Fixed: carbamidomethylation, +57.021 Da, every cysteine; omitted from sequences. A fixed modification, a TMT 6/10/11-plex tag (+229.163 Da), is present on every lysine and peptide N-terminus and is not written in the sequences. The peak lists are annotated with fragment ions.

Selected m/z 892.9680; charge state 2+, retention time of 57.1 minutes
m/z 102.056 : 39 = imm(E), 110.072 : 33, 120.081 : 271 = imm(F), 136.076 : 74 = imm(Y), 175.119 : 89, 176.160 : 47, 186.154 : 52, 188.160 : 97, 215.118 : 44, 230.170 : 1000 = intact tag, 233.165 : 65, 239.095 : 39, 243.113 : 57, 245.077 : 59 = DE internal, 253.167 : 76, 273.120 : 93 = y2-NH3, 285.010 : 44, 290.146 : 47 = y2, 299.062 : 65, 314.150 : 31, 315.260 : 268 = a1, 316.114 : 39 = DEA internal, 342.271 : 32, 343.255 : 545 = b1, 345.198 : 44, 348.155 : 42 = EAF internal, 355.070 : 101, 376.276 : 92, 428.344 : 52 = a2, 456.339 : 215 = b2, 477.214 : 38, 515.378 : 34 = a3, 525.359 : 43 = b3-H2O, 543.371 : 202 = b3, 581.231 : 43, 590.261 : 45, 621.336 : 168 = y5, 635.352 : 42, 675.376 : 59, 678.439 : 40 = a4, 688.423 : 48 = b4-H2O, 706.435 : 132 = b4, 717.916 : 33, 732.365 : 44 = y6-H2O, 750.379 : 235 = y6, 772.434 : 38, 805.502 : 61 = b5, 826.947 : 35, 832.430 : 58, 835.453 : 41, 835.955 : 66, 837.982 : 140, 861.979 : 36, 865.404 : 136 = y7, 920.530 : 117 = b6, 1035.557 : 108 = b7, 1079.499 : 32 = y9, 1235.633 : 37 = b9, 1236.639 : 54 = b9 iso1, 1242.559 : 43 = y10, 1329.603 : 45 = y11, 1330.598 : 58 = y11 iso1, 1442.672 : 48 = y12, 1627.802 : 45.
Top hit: LLSYVDDEAFIRD 99%
PTMs: only the fixed ones | Elemental formula: C78[13C]4H126N17[15N]O26 | Share of listed intensity explained: 72% | Backbone bonds with an ion: 10 of 12 | Observed mass: 1783.921 Da | Stretches of unproven order: F10-I11, R12-D13

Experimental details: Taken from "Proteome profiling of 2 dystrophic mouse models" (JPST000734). This one is from Mus musculus. Experimental condition: strain: C57BL/6 background; material: tibialis anterior muscle; health: mixed: healthy and Duchenne muscular dystrophy models; time: 80 weeks of age; multiplexed genotypes: wild type, mdx, mdx52 (3 mice each); fraction: IEF fraction 12. Peptides were produced with trypsin as the protease. Mass spectrometer: Q Exactive. Fragmentation method: HCD.